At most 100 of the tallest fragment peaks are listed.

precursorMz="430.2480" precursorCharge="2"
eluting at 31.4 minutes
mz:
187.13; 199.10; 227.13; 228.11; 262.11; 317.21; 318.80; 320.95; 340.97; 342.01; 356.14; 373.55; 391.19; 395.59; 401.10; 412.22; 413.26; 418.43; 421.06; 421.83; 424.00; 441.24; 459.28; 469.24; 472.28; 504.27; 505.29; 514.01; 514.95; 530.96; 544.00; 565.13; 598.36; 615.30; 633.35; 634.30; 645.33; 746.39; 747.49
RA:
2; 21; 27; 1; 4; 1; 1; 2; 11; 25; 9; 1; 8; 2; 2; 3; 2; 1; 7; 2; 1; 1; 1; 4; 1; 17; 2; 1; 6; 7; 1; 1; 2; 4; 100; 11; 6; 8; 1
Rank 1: ILELESR
Est. probability: 98%
Formula: C37H66N10O13
Mass error: +0.4 ppm
Explained intensity: 71%
Neutral mass: 858.481 Da
Order not fixed by the main ion series: S6-R7
Ion assignments:
y2: 262.11
y3: 391.19
y4: 504.27
y5: 633.35
y6: 746.39
b2: 227.13
b3: 356.14
b4: 469.24
b5: 598.36
y5-H2O: 615.30
a2: 199.10
y4 13C: 505.29
y5 13C: 634.30
y6 13C: 747.49

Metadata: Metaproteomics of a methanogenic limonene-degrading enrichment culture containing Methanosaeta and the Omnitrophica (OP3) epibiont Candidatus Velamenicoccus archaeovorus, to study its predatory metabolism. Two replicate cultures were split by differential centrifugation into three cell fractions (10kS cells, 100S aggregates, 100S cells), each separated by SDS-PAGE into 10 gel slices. The sample: run type: fraction series; organism: Methanosaeta and Candidatus Velamenicoccus archaeovorus (enrichment culture); material: cells; medium: methanogenic medium with limonene as carbon source; extract: 10 000 S pellet (10kS cells); fraction: gel slice 02. Protein digestion was performed with trypsin. The instrument in this experiment was LTQ Orbitrap Velos; ions were fragmented by CID. Fragment tolerance: 0.5 m/z.